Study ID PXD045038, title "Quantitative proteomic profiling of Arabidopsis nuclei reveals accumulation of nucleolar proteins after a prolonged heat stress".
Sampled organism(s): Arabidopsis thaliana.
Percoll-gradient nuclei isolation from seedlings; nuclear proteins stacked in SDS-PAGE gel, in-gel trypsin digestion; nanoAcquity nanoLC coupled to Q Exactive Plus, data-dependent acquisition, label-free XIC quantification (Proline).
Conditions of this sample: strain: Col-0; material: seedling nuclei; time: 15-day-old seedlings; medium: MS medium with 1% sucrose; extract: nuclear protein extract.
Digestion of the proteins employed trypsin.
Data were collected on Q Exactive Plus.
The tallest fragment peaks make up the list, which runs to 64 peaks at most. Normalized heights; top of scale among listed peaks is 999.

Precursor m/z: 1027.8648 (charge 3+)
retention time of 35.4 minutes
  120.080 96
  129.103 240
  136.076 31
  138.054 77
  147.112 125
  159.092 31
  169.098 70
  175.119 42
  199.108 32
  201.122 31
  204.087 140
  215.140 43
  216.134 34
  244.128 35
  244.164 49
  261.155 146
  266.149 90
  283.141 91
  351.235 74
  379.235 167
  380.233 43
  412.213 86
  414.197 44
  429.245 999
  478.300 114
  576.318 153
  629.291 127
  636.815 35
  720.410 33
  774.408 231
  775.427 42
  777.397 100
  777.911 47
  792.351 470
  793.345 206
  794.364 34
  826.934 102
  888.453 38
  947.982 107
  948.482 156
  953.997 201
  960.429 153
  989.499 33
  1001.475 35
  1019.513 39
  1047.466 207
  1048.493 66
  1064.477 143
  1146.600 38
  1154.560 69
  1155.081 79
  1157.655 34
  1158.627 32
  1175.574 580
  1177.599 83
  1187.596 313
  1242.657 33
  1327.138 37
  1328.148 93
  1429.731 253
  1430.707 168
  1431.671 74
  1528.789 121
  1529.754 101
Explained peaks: 147.11 [y1+ +K] | 261.16 [y2+ +N] | 429.25 [y4+ +PA] | 576.32 [y5+ +F] | 774.41 [y7+ +PT] | 888.45 [y8+ +N] | 989.50 [y9+ +T] | 1187.60 [y11+ +PT] | 1429.73 [y15+] | 1528.79 [y16+ +V] | 954.00 [y20++] | 629.29 [b5+] | 792.35 [b6+ +Y] | 960.43 [b8+ +PA] | 1047.47 [b9+ +S] | 1175.57 [b10+ +K] | 636.82 [b11++ +P] | 777.40 [b14++ +PAI] | 826.93 [b15++ +V] | 947.98 [b19++] | 1154.56 [b23++] | 129.10 [y1-H2O+] | 244.13 [y2-NH3+] | 412.21 [y4-NH3+] | 169.10 [PA internal] | 199.11 [PT internal] | 216.13 [SK internal] | 266.15 [PPA internal] | 283.14 [PAN internal] | 379.24 [PPAI internal] | 414.20 [PTTN internal] | 478.30 [PPAIV internal] | 120.08 [immonium F] | 136.08 [immonium Y] | 948.48 [b19++ isotope]
ID: [Acetyl]-TDDRVYPASKPPAIVGGGAPTTNPTFPANK [99%]
Calculated monoisotopic mass: 3080.5567 Da | Matched intensity: 75% | Cleavages seen: 16 of 29 | Precursor neutral mass: 3080.573 Da